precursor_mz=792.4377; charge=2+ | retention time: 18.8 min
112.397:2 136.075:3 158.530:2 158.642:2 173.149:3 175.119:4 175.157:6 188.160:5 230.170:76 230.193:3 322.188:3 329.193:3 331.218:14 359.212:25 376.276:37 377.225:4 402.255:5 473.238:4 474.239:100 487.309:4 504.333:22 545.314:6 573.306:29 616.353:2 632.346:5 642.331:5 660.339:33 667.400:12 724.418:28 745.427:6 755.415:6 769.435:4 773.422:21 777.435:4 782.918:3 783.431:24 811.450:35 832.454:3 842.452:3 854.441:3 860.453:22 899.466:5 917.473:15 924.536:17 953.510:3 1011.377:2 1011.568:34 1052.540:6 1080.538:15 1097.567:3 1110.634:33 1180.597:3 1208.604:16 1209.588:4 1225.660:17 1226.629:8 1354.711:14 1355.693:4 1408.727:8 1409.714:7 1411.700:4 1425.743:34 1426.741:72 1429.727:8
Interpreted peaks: 474.239 is b2 | 230.170 is whole tag | 376.276 is y1 | 811.450 is y5 | 1011.568 is y7 | 1110.634 is y8 | 660.339 is b4 | 573.306 is b3 | 724.418 is y4 | 359.212 is b1 | 783.431 is precursor-H2O 2+ | 504.333 is y2 | 860.453 is b6 | 773.422 is b5 | 924.536 is y6 | 1225.660 is y9 | 1208.604 is b9 | 1080.538 is b8 | 917.473 is b7 | 331.218 is a1 | 667.400 is y3 | 745.427 is a5 | 545.314 is a3 | 755.415 is b5-H2O | 1052.540 is a8 | 899.466 is b7-H2O | 642.331 is b4-H2O | 632.346 is a4 | 487.309 is y2-NH3 | 842.452 is b6-H2O | 1180.597 is a9 | 136.075 is Imm-Y | 832.454 is a6
Peptide call: [+229.1629]-EDVSLSGYQK[+229.1629] [confident]
Mods: a TMT 6/10/11-plex tag on the N-terminus and a TMT 6/10/11-plex tag on K10
Precursor mass error: +0.0 ppm
Bonds covered: 9 of 9
Protein's organism: Gallus gallus
Observed mass: 1582.861 Da

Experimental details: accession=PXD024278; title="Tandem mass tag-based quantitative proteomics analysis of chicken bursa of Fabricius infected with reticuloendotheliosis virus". The sample material stems from Gallus gallus. Conditions of this sample: strain: specific-pathogen-free chicken; material: bursa of Fabricius; fraction: 8. Proteins were digested with trypsin. Setup: Q Exactive Plus, HCD.